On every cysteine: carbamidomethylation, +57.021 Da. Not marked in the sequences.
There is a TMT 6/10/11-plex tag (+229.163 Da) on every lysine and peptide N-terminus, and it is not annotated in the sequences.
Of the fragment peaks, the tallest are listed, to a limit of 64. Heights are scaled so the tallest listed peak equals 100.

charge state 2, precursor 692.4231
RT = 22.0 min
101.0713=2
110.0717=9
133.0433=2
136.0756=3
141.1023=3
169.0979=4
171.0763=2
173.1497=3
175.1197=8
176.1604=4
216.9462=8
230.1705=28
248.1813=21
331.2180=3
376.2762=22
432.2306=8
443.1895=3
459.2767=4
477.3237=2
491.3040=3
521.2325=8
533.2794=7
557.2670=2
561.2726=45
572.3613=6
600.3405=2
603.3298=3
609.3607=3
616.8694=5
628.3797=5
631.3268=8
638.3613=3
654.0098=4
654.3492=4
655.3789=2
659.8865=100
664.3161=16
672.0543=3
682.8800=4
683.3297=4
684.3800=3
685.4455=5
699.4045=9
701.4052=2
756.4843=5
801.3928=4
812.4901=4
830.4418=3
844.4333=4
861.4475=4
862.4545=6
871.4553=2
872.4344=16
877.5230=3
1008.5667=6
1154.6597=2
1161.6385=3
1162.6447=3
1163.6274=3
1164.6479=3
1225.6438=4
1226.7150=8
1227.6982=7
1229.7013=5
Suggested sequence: TQLIAHDK
Estimated confidence: near certain
Other possibilities: none found
Modifications: only the fixed ones | Chemical formula: C56[13C]8H108N14[15N]2O17 | Calculated mass: 1382.8287 Da | Precursor mass error: +2.1 ppm | Cleavages seen: 7 of 7 | Protein match: DDB1- and CUL4-associated factor 7 (Dcaf7, A6HJZ8) | Position in protein: 168-175 | Taxon: Rattus norvegicus | Stretches of unproven order: none
Assigned peaks:
376.2762  y1
491.3040  y2
699.4045  y4
812.4901  y5
331.2180  b1
459.2767  b2
572.3613  b3
685.4455  b4
756.4843  b5
1008.5667  b7
101.0713  immonium Q
110.0717  immonium H
230.1705  intact tag

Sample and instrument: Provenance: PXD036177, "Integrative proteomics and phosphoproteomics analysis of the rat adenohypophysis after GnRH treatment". This sample is of Rattus norvegicus origin. Experimental condition: material: adenohypophysis; multiplexed conditions: negative control and GnRH (gonadorelin) treated. The sample was digested using trypsin. Measured on Q Exactive HF (HCD).